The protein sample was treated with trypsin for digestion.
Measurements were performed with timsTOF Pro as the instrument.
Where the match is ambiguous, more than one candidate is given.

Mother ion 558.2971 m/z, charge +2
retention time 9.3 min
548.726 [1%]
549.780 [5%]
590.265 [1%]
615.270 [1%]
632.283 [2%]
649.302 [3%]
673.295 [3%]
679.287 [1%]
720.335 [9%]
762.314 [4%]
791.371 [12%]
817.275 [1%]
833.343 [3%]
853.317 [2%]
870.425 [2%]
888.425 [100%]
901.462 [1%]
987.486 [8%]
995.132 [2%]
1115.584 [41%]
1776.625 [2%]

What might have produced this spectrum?
KVPAANSSWR, 99%

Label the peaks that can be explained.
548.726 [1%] unknown
549.780 [5%] precursor-NH3++
590.265 [1%] unknown
615.270 [1%] unknown
632.283 [2%] unknown
649.302 [3%] y5
673.295 [3%] unknown
679.287 [1%] unknown
720.335 [9%] y6
762.314 [4%] unknown
791.371 [12%] y7
817.275 [1%] unknown
833.343 [3%] unknown
853.317 [2%] unknown
870.425 [2%] unknown
888.425 [100%] y8
901.462 [1%] unknown
987.486 [8%] y9
995.132 [2%] unknown
1115.584 [41%] precursor
1776.625 [2%] unknown

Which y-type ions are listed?
y5, y6, y7, y8 and y9.

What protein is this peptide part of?
Acetyltransferase component of pyruvate dehydrogenase complex (PDIGIT_LOCUS283, A0A9W4U2Q0), residues 324 to 333.

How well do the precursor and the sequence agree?
Using the theoretical m/z of 558.3014, one obtains an error of -7.8 ppm.

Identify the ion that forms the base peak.
m/z 888.425 represents y8, namely the last 8 residues (PAANSSWR), charge 1+.